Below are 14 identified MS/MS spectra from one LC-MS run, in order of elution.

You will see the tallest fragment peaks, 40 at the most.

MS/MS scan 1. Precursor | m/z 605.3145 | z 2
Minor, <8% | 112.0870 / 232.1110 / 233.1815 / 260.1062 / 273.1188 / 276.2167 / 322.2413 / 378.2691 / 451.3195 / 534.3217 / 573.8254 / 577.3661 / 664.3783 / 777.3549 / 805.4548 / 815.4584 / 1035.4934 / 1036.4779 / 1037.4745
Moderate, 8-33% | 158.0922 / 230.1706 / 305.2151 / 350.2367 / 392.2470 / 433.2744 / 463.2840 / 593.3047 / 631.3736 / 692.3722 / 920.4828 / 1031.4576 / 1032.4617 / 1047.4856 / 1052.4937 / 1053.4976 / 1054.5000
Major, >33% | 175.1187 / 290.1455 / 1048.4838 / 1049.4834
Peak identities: 112.0870 immonium R-NH3; 158.0922 y1-NH3; 175.1187 y1; 232.1110 int. C[Carbamidomethyl]V-CO; 260.1062 int. C[Carbamidomethyl]V; 273.1188 y2-NH3; 290.1455 y2; 305.2151 whole tag; 433.2744 b1; 593.3047 b2; 664.3783 a3; 692.3722 b3; 777.3549 y6; 805.4548 b4; 920.4828 b5
Candidate: [TMTpro]-QC[Carbamidomethyl]VIDDR, 0.99
Elemental formula: C43[13C]7H85N13[15N]2O17S
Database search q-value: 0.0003

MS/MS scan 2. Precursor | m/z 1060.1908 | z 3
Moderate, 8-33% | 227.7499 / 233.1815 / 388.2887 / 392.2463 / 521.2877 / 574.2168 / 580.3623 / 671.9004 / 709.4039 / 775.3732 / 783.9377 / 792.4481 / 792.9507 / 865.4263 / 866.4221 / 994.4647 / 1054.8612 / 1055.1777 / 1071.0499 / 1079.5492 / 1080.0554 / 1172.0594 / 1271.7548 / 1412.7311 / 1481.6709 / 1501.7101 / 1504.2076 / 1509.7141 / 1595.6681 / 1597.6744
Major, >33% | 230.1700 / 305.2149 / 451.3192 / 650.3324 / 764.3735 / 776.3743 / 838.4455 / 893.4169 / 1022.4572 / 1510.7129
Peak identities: 305.2149 whole tag; 392.2463 b1; 451.3192 y1; 521.2877 b2; 574.2168 int. PMETD; 580.3623 y2; 650.3324 b3; 709.4039 y3; 764.3735 b4; 783.9377 y8-NH3²⁺; 792.4481 y8²⁺; 792.9507 y8²⁺+i; 838.4455 y4; 865.4263 a5; 893.4169 b5; 994.4647 a6; 1022.4572 b6; 1595.6681 b11
Candidate: [TMTpro]-SEENEEPMETDQNAK[TMTpro]EEEK[TMTpro], 0.99
Elemental formula: C113[13C]21H215N27[15N]6O52S
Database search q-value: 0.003

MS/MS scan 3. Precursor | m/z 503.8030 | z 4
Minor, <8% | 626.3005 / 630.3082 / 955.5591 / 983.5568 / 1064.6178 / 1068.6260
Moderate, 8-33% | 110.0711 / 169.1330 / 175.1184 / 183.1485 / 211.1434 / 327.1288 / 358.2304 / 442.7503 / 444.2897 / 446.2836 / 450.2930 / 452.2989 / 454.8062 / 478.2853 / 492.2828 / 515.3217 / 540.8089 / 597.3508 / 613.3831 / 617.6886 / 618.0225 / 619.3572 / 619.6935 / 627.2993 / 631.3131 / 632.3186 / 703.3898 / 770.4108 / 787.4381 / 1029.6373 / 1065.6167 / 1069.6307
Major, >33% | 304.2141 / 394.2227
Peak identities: 175.1184 y1; 183.1485 int. PI-CO; 211.1434 int. PI; 304.2141 y2²⁺; 327.1288 int. PND; 394.2227 b4²⁺; 442.7503 b5²⁺; 492.2828 b6²⁺; 515.3217 y6²⁺; 540.8089 b7²⁺; 597.3508 b8²⁺; 613.3831 y8²⁺; 703.3898 b10²⁺; 770.4108 b4-NH3; 787.4381 b4; 955.5591 a6; 983.5568 b6; 1029.6373 y6
Candidate: [TMTpro]-RPNDPVPIPDK[TMTpro]R, 0.99
Elemental formula: C77[13C]14H152N22[15N]4O24
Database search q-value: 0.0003

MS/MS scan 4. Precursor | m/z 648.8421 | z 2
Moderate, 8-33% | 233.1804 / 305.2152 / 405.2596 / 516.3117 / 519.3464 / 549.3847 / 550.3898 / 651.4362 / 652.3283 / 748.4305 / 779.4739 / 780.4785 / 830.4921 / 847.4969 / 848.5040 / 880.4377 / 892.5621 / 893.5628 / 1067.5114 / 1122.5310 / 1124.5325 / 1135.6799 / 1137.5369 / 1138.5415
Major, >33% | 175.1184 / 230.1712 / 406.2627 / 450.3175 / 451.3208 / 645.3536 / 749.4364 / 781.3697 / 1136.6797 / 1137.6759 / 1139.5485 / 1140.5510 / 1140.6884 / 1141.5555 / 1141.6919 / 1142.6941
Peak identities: 175.1184 y1; 305.2152 whole tag; 406.2627 b1; 516.3117 y4; 645.3536 y5; 652.3283 b3; 781.3697 b4; 880.4377 b5
Candidate: [TMTpro]-TMDEVIER, 0.99
Elemental formula: C48[13C]7H94N12[15N]2O19S
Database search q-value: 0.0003

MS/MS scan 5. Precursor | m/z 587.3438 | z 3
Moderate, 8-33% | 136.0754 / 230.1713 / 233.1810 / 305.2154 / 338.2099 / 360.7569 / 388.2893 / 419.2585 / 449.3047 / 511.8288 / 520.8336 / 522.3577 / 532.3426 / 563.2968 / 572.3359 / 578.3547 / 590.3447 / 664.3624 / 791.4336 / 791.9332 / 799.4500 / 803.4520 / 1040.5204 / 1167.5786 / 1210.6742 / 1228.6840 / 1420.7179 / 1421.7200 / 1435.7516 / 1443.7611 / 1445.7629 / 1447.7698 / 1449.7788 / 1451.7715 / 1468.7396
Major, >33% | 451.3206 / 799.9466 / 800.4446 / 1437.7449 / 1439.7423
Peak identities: 136.0754 immonium Y; 305.2154 whole tag; 338.2099 b3²⁺; 451.3206 y1; 522.3577 y2; 563.2968 b7²⁺
Candidate: [TMTpro]-RVDEAYSLAK[TMTpro], 0.90
Elemental formula: C66[13C]14H132N16[15N]4O23
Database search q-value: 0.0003

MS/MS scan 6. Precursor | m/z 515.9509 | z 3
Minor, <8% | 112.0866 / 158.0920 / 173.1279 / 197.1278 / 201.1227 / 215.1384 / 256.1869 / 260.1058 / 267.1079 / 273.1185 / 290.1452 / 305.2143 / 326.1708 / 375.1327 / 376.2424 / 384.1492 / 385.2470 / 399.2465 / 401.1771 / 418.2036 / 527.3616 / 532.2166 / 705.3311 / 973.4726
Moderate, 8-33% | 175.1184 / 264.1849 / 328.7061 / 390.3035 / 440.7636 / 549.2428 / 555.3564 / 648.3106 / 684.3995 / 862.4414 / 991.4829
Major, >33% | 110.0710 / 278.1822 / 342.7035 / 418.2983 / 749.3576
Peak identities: 110.0710 immonium H; 112.0866 immonium R-NH3; 158.0920 y1-NH3; 173.1279 int. TV-CO; 175.1184 y1; 197.1278 int. LT-H2O; 201.1227 int. TV; 215.1384 int. LT; 260.1058 int. MQ; 267.1079 int. HE; 273.1185 y2-NH3; 278.1822 b2²⁺; 290.1452 y2; 305.2143 whole tag; 342.7035 b3²⁺; 375.1327 int. MQD; 390.3035 a1; 399.2465 b4²⁺; 401.1771 y3-NH3; 418.2036 y3; 418.2983 b1; 440.7636 b5-H2O²⁺; 527.3616 a2; 532.2166 y4-NH3; 549.2428 y4; 555.3564 b2; 648.3106 y5; 684.3995 b3; 749.3576 y6; 862.4414 y7; 973.4726 y8-H2O; 991.4829 y8
Candidate: [TMTpro]-LHELTVMQDR, 0.99
Elemental formula: C60[13C]7H113N17[15N]2O20S
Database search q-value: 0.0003

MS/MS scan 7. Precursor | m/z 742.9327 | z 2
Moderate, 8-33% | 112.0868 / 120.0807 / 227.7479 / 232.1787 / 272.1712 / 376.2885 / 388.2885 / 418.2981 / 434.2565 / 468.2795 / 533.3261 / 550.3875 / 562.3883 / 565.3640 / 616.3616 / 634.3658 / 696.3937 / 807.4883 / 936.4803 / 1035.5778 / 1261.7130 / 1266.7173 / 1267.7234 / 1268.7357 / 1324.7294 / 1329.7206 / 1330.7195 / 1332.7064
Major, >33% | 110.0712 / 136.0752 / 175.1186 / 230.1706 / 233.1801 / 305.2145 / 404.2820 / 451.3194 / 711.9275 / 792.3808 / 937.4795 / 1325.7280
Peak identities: 305.2145 whole tag; 376.2885 a1; 404.2820 b1; 451.3194 y1; 533.3261 b2; 550.3875 y2; 616.3616 b3-H2O; 634.3658 b3
Candidate: [TMTpro]-VETWDVK[TMTpro], 0.90
Elemental formula: C56[13C]14H111N11[15N]4O19
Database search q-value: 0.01

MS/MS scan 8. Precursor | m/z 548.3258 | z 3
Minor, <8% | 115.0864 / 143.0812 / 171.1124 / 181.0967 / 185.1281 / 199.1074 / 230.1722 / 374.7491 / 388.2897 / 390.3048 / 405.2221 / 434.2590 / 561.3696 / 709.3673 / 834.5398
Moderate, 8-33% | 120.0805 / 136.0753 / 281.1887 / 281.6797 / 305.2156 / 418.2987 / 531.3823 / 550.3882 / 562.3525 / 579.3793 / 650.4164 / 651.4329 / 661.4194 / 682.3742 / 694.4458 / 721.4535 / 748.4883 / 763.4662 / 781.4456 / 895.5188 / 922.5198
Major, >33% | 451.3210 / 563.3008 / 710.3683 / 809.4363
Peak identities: 115.0864 int. AA-CO; 120.0805 immonium F; 143.0812 int. AA; 185.1281 int. LA; 281.6797 y2-NH3²⁺; 305.2156 whole tag; 434.2590 b1; 451.3210 y1; 561.3696 y2-H2O; 562.3525 y2-NH3; 563.3008 b2; 579.3793 y2; 650.4164 y3; 682.3742 a3; 710.3683 b3; 721.4535 y4; 781.4456 a4; 809.4363 b4; 834.5398 y5; 922.5198 b5
Candidate: [TMTpro]-EEFVLAAQK[TMTpro], 0.99
Elemental formula: C63[13C]14H125N13[15N]4O21
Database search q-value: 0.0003

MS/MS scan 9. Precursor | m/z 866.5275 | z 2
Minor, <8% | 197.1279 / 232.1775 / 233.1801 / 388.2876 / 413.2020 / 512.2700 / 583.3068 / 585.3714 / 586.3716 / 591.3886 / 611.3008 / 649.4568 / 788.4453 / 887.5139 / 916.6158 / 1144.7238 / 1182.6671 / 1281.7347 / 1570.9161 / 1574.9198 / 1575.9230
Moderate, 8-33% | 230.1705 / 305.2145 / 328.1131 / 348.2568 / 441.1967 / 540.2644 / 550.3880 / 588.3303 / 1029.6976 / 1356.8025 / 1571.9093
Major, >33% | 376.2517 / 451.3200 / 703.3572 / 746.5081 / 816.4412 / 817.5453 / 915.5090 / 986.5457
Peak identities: 197.1279 int. PV; 305.2145 whole tag; 328.1131 int. PDD; 348.2568 a1; 376.2517 b1; 441.1967 int. PDDL; 451.3200 y1; 540.2644 int. PDDLV; 550.3880 y2; 588.3303 b3; 611.3008 int. PDDLVA; 649.4568 y3; 703.3572 b4; 746.5081 y4; 788.4453 a5; 816.4412 b5; 817.5453 y5; 887.5139 a6; 915.5090 b6; 916.6158 y6; 986.5457 b7; 1029.6976 y7; 1144.7238 y8; 1182.6671 b9; 1281.7347 b10; 1356.8025 y10
Candidate: [TMTpro]-APDDLVAPVVK[TMTpro], 0.99
Elemental formula: C67[13C]14H136N14[15N]4O22
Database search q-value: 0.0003

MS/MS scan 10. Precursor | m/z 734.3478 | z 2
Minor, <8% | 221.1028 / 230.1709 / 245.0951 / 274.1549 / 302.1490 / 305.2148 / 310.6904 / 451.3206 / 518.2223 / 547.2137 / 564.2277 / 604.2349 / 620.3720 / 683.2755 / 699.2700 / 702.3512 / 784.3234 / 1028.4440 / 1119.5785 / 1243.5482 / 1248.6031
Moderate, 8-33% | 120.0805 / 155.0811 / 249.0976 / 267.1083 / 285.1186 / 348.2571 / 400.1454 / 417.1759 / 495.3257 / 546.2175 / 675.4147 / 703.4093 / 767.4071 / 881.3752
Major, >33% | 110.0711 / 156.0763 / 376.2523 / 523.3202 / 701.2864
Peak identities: 110.0711 immonium H; 120.0805 immonium F; 155.0811 int. PG; 156.0763 y1; 245.0951 int. PM[Oxidation]; 267.1083 y2-H2O; 285.1186 y2; 302.1490 int. PGF; 305.2148 whole tag; 348.2571 a1; 376.2523 b1; 400.1454 y3; 417.1759 int. PGFD; 495.3257 a2; 523.3202 b2; 546.2175 int. PGFDE; 547.2137 y4; 604.2349 y5; 620.3720 b3; 683.2755 y6-H2O; 701.2864 y6; 702.3512 p-CH4SO²⁺; 703.4093 b4-CH4SO; 767.4071 b4; 784.3234 y7-CH4SO; 881.3752 y8-CH4SO; 1028.4440 y9-CH4SO; 1119.5785 b8-CH4SO
Candidate: [TMTpro]-AFPM[Oxidation]PGFDEH, 0.99
Elemental formula: C61[13C]7H95N13[15N]2O19S
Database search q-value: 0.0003

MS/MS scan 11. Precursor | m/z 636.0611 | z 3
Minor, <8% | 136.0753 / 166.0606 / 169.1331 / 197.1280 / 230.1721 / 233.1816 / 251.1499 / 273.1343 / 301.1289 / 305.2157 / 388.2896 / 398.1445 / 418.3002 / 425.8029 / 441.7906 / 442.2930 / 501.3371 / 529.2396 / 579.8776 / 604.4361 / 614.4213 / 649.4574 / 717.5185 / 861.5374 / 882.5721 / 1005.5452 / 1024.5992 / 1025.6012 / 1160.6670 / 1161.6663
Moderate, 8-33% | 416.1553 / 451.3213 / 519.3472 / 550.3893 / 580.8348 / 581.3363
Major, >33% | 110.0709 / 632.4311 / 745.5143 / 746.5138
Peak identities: 110.0709 immonium H; 136.0753 immonium Y; 169.1331 int. PV-CO; 197.1280 int. PV; 251.1499 int. LH; 273.1343 int. HY-CO; 301.1289 int. HY; 305.2157 whole tag; 416.1553 int. HYD; 418.3002 b1; 441.7906 b5²⁺; 442.2930 b5²⁺+i; 451.3213 y1; 501.3371 b2-H2O; 519.3472 b2; 529.2396 int. LHYD; 550.3893 y2; 580.8348 b7²⁺; 581.3363 y7²⁺; 604.4361 a3; 614.4213 b3-H2O; 632.4311 b3; 649.4574 y3; 717.5185 a4; 745.5143 b4; 746.5138 y4; 861.5374 y5; 882.5721 b5; 1024.5992 y6; 1025.6012 y6+i; 1160.6670 b7; 1161.6663 y7
Candidate: [TMTpro]-LTLLHYDPVVK[TMTpro], 0.99
Elemental formula: C78[13C]14H150N16[15N]4O22
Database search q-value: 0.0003

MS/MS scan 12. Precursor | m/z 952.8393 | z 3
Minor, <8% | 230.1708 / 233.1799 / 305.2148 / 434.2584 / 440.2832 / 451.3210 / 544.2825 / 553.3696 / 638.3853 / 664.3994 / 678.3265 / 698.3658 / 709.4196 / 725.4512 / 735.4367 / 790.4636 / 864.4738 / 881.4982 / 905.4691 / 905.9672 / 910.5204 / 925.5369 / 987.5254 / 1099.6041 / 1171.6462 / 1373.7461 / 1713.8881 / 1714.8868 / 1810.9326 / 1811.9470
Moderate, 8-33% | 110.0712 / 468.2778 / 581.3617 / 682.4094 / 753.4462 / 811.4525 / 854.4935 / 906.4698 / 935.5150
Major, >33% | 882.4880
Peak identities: 110.0712 immonium H; 305.2148 whole tag; 434.2584 b1; 544.2825 y5; 698.3658 b3; 811.4525 b4; 905.4691 y17²⁺; 910.5204 b5; 1099.6041 y10
Candidate: [TMTpro]-ETYLVHPPQDTTALESLIPSANR, 0.90
Elemental formula: C120[13C]7H203N31[15N]2O41
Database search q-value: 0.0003

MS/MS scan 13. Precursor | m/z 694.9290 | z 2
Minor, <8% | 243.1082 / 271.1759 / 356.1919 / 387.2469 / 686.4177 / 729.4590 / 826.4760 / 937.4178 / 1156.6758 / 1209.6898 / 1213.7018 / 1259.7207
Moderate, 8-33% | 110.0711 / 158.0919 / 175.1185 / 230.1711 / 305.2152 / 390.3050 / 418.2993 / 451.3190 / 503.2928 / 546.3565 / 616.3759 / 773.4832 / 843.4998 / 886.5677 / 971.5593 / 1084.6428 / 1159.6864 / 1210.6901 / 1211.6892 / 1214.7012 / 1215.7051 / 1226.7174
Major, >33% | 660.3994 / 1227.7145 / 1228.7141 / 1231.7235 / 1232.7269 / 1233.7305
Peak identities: 158.0919 y1-NH3; 175.1185 y1; 271.1759 y2-NH3; 305.2152 whole tag; 356.1919 int. QNI; 390.3050 a1; 418.2993 b1; 503.2928 y4; 546.3565 b2; 616.3759 y5; 660.3994 b3; 686.4177 p-NH3²⁺; 729.4590 y6; 773.4832 b4; 826.4760 y7-NH3; 843.4998 y7; 886.5677 b5; 971.5593 y8
Candidate: [TMTpro]-LQNILSQLR, 0.99
Elemental formula: C55[13C]7H110N16[15N]2O17
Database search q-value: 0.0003

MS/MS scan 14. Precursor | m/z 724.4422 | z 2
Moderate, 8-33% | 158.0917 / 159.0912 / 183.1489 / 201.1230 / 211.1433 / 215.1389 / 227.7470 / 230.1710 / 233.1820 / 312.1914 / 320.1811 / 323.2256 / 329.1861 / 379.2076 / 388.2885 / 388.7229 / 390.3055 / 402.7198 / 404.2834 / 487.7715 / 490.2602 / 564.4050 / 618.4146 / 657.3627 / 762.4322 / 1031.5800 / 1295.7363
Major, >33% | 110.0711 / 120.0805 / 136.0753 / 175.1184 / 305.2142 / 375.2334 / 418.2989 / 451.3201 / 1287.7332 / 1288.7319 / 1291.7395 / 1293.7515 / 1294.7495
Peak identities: 158.0917 y1-NH3; 175.1184 y1; 305.2142 whole tag; 375.2334 y3; 390.3055 a1; 418.2989 b1; 490.2602 y4; 618.4146 b3
Candidate: [TMTpro]-LSLLLNDISR, 0.99
Elemental formula: C58[13C]7H115N15[15N]2O19
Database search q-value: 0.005

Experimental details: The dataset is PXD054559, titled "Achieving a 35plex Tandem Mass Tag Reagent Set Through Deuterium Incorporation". This sample is of Homo sapiens origin. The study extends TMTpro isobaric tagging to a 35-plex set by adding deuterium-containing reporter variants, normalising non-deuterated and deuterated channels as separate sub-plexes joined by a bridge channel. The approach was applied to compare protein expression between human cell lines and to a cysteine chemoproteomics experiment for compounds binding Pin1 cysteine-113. Sample details: material: cells. The sample was digested using trypsin. The technique used to fragment the peptides was HCD.